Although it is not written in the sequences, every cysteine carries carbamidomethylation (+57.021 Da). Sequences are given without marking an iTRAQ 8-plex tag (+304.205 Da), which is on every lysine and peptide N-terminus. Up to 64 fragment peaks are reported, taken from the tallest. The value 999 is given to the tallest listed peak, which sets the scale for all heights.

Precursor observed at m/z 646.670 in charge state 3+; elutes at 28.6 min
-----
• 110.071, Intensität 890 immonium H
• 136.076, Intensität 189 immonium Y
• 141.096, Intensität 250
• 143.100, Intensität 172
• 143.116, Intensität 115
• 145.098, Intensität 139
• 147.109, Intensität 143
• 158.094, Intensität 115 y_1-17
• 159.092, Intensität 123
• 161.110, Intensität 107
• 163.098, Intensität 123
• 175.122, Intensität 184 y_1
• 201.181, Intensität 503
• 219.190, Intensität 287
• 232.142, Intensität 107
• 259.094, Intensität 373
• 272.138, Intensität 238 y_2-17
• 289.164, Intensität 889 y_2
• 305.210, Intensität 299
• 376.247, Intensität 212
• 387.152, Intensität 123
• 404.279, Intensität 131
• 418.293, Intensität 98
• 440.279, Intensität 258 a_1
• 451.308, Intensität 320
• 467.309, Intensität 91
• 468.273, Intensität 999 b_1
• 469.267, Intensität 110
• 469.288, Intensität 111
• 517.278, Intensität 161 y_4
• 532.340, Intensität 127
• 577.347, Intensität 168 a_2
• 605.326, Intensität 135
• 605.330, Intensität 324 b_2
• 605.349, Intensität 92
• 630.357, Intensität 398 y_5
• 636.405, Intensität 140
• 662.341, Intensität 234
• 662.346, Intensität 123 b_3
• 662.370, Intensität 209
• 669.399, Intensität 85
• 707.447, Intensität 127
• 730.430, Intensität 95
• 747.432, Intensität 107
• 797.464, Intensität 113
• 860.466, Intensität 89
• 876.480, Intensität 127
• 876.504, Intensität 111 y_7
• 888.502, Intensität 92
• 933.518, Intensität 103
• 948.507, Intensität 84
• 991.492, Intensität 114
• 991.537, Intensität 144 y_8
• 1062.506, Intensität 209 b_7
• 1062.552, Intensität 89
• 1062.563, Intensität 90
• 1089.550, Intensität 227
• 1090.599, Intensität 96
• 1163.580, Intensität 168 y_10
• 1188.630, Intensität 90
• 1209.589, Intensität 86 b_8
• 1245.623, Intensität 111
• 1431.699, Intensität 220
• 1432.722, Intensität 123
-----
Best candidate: YHGLGN[Deamidated]DFVLIDNR
Confidence: 0.98
Alternative assignments: none
Mods: deamidation on N6
Molecular formula: C80[13C]7H132N23[15N]O26
Calculated monoisotopic mass: 1936.9950 Da
Intensity explained: 44%
Backbone bonds with an ion: 11 of 13
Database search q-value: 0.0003
Observed mass: 1936.988 Da
Order not shown by the fragments: G5-N6, I11-D12

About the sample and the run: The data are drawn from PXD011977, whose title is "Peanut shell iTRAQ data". Sample source (organism): Arachis hypogaea. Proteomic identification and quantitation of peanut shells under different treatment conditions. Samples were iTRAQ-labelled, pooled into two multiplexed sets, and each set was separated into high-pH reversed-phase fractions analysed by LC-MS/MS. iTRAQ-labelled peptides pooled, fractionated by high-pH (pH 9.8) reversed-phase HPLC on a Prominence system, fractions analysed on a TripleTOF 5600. Recorded for this sample: run type: fraction series; material: shell; extract: high-pH reversed-phase peptide fraction; itraq channels: mixed treatment conditions. Enzyme used for proteolysis: trypsin. Source instrument: TripleTOF 5600.